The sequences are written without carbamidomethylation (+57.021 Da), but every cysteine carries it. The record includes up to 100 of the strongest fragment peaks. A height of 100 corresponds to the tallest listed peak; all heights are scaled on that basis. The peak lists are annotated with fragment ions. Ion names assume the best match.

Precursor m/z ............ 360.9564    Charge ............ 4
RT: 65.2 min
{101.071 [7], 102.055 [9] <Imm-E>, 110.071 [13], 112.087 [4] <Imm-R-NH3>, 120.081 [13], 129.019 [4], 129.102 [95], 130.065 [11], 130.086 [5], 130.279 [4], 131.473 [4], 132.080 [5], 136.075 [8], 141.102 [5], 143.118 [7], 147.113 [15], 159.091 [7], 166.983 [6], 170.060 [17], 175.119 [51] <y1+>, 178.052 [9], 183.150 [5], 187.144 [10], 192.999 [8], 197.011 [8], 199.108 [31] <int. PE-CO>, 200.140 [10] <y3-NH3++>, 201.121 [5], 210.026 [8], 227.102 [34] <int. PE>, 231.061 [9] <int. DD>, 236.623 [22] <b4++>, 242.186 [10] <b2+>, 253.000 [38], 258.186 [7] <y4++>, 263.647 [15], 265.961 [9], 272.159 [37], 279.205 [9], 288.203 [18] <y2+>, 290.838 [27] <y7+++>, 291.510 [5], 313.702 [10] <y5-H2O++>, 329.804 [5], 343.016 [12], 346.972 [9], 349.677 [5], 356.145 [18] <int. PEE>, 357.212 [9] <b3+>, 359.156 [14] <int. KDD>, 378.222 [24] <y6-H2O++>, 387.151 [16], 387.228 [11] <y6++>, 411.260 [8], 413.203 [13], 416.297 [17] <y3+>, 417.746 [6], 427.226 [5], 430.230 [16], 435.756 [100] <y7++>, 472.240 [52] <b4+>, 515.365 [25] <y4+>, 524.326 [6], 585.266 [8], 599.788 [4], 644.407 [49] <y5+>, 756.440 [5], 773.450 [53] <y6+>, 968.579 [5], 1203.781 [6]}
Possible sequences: {"LKDDVPEEVKLR": 0.99}
Calculated mass: 1439.7984 Da | Explained intensity: 54% | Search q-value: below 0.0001 | Precursor neutral mass: 1439.796 Da | Stretches of unproven order: L1-K2

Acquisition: The study covers Homo sapiens and Mus musculus. Digestion: trypsin. Mass spectrometer: Q Exactive.